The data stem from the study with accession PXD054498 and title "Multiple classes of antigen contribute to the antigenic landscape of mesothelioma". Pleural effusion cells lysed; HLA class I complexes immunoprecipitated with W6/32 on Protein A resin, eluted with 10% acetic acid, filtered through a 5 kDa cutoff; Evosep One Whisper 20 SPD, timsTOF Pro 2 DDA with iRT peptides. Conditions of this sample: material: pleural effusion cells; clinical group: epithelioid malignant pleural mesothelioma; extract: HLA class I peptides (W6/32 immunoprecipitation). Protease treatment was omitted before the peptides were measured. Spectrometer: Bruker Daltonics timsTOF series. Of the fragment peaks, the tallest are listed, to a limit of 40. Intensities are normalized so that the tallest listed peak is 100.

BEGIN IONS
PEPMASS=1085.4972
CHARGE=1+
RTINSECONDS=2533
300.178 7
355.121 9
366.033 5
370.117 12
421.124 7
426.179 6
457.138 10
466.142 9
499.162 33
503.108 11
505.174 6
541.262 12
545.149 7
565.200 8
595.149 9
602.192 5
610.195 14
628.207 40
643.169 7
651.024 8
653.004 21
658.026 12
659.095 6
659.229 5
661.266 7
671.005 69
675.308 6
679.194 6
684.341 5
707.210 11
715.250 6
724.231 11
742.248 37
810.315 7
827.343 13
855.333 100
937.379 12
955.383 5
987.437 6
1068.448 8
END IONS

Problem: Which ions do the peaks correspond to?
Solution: 370.117 [b3+]; 499.162 [b4+]; 628.207 [b5+]; 742.248 [b6+]; 855.333 [b7+]; 610.195 [b5-H2O+]; 724.231 [b6-H2O+]; 937.379 [b8-NH3+]; 827.343 [a7+]

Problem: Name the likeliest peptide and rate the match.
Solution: [-17.0265]-QEEEENIVL
Estimated confidence: 99%
Other possibilities: -